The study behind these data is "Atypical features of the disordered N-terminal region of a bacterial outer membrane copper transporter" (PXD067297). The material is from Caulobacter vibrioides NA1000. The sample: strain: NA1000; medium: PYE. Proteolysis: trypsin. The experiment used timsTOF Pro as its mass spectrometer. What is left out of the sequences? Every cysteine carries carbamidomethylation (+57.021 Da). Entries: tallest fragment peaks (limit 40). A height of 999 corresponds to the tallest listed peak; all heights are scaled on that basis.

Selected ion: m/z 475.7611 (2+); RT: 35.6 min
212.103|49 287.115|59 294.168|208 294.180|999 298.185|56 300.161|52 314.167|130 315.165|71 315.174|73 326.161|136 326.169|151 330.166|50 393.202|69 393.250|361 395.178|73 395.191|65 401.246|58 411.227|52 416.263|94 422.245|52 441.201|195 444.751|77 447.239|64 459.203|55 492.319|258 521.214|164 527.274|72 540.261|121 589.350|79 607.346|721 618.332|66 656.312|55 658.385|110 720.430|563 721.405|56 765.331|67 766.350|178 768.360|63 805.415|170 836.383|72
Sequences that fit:
* ETLDVVFK (99%)
PTMs: none | Calculated monoisotopic mass: 949.5120 Da | Precursor error: -4.6 ppm | Intensity explained: 56% | Bond coverage: 5 of 7 | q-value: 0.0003 | Species: Caulobacter vibrioides
Marked peaks:
212.103|49[?] 287.115|59[?] 294.168|208[?] 294.180|999[y_2] 298.185|56[?] 300.161|52[?] 314.167|130[?] 315.165|71[?] 315.174|73[?] 326.161|136[?] 326.169|151[b_3-18] 330.166|50[int. TLD] 393.202|69[?] 393.250|361[y_3] 395.178|73[?] 395.191|65[?] 401.246|58[?] 411.227|52[?] 416.263|94[?] 422.245|52[?] 441.201|195[b_4-18] 444.751|77[?] 447.239|64[?] 459.203|55[?] 492.319|258[y_4] 521.214|164[?] 527.274|72[?] 540.261|121[b_5-18] 589.350|79[?] 607.346|721[y_5] 618.332|66[?] 656.312|55[?] 658.385|110[?] 720.430|563[y_6] 721.405|56[?] 765.331|67[?] 766.350|178[?] 768.360|63[?] 805.415|170[?] 836.383|72[?]